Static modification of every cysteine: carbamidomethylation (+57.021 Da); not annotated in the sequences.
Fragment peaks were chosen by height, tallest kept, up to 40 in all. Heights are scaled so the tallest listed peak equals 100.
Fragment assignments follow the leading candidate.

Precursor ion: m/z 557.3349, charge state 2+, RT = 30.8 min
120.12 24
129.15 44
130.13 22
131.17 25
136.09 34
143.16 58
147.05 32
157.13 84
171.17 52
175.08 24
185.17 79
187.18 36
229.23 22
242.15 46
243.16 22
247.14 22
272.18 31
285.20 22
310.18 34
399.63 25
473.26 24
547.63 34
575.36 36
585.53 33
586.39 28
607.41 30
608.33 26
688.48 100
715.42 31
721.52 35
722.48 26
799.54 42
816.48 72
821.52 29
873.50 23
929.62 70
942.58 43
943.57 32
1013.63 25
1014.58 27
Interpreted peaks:
m/z 688.48: y6
m/z 157.13: a2
m/z 185.17: b2
m/z 816.48: y7
m/z 929.62: y8
m/z 242.15: y2-H2O
m/z 129.15: y1-H2O
m/z 575.36: y5
m/z 147.05: y1
Peptide matches:
* ALLQLNNSLK | 90%
* ALIQLNNSLK | 5%
The sequence fits with Ile and with Leu.
Modifications: none
Calculated mass: 1112.6554 Da
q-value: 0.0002
Source protein: Ancillary SecYEG translocon subunit (BU608, P57663)
Location: 92-101
Measured neutral mass: 1112.655 Da

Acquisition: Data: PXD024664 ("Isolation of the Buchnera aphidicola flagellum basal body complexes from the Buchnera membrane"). Source organism: Buchnera aphidicola str. APS (Acyrthosiphon pisum). Recorded for this sample: strain: APS (symbiont of Acyrthosiphon pisum); material: Buchnera cells isolated from pea aphids; host: Acyrthosiphon pisum line LSR1, 4th instar. The peptides result from digestion with trypsin. Source instrument: Orbitrap Fusion. MS2 resolution: low (0.5 m/z tolerance).